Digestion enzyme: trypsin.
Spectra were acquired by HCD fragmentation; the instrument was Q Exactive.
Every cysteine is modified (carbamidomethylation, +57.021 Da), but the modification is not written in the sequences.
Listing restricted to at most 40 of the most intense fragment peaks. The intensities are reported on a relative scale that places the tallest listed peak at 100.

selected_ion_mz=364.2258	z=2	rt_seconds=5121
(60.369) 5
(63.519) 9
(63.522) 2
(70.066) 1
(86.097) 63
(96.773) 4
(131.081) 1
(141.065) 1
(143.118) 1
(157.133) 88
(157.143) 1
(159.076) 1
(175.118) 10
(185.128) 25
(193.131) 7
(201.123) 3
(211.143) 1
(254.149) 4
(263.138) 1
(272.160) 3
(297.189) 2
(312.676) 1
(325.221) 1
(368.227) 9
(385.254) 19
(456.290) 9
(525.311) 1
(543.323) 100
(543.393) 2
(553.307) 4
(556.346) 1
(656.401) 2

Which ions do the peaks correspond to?
175.118 y1 | 385.254 y3 | 456.290 y4 | 543.323 y5 | 656.401 y6 | 185.128 b2 | 272.160 b3 | 368.227 y3-NH3 | 525.311 y5-H2O | 254.149 b3-H2O | 157.133 a2 | 131.081 internal SA-CO | 141.065 internal SA-H2O | 159.076 internal SA | 201.123 internal LS | 211.143 internal PL | 70.066 immonium P | 86.097 immonium L/I

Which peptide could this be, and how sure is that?
  ALSAPLR	very strong

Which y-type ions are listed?
y1, y3, y4, y5 and y6.

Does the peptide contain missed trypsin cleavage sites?
Count: 0.

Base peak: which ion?
m/z 543.323, ion y5, the last 5 residues (SAPLR), charge 1+.